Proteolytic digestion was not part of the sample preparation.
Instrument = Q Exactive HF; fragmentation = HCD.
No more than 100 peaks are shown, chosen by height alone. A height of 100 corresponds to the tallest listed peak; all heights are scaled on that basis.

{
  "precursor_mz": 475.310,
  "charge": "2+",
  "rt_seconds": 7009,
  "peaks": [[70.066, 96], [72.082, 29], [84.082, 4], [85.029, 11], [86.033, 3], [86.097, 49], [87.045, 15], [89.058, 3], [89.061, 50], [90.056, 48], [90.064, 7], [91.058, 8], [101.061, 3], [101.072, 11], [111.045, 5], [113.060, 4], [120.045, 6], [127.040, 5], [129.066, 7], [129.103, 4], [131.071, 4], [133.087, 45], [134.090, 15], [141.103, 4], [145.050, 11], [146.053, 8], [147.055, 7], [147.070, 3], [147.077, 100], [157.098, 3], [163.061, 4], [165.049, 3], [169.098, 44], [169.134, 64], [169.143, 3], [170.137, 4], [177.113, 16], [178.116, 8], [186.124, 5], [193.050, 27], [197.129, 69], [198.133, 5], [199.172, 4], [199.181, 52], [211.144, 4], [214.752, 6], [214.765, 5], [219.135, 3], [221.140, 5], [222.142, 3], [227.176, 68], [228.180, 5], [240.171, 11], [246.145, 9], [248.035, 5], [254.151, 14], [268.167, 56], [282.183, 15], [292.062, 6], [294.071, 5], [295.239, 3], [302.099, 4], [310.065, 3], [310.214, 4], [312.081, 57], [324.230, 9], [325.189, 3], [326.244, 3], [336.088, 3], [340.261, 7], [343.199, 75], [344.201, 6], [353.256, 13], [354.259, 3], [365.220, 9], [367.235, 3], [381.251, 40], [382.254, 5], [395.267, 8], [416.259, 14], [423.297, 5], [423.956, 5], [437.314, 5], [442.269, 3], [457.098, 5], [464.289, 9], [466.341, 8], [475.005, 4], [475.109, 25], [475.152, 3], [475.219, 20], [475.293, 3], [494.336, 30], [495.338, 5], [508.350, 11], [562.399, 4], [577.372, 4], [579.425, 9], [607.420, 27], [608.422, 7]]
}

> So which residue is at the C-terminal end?
A, alanine.

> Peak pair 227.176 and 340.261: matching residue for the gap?
Here the gap is 113.085, a match for leucine or isoleucine (L/I) with its residue mass of 113.084.

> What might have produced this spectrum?
LLLPAVPVGA
Probability: 99%
Alternative assignments: -

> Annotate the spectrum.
[(147.08, "y2"), (70.07, "imm. P"), (343.20, "y4"), (227.18, "b2"), (268.17, "PAV internal"), (199.18, "a2"), (86.10, "imm. L/I"), (90.06, "y1"), (381.25, "LPAV internal"), (72.08, "imm. V"), (607.42, "b6"), (282.18, "LPA internal"), (254.15, "PVG internal"), (508.35, "b5"), (365.22, "PAVP internal"), (324.23, "LLP internal"), (246.15, "y3"), (464.29, "PAVPV internal"), (579.43, "a6"), (91.06, "y1 isotope"), (395.27, "LLPA internal"), (129.07, "y2-18"), (340.26, "b3"), (608.42, "b6 isotope"), (344.20, "y4 isotope"), (228.18, "b2 isotope"), (437.31, "b4"), (382.25, "LPAV internal isotope"), (442.27, "y5"), (325.19, "y4-18"), (367.24, "AVPV internal")]

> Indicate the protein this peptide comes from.
Multiple epidermal growth factor-like domains protein 6 (MEGF6, O75095), residues 21 to 30.

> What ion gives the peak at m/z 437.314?
You are looking at b4 at m/z 437.314, which corresponds to the first 4 residues (LLLP), charge 1+.

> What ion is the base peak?
You are looking at y2 at m/z 147.077, which corresponds to the last 2 residues (GA), charge 1+.

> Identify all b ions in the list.
b2, b3, b4, b5 and b6.